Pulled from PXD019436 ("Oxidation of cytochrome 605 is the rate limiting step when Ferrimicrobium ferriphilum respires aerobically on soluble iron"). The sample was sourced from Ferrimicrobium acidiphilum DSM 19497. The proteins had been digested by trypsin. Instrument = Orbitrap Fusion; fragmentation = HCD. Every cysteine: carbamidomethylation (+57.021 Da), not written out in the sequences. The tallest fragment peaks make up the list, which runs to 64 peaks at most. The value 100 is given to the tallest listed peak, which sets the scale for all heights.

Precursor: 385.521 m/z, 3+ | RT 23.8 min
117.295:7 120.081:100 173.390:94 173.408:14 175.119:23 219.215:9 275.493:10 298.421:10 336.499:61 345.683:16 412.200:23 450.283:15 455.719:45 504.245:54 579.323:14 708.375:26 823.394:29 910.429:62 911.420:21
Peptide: FPSDEEFKR, 0.99
Formula: C52H75N13O17
Monoisotopic mass: 1153.5404 Da
Matched intensity: 74%
Cleavages seen: 7 of 8
Source protein: DUF262 domain-containing protein (FEAC_28740, A0A0D8FQI6)
Neutral mass: 1153.541 Da
Order taken from the database: F7-K8
Ion assignments: 175.12 y1, 450.28 y3, 579.32 y4, 708.38 y5, 823.39 y6, 412.20 y6 2+, 910.43 y7, 455.72 y7 2+, 504.25 y8 2+, 336.50 y8 3+, 345.68 y5-H2O 2+, 120.08 imm. F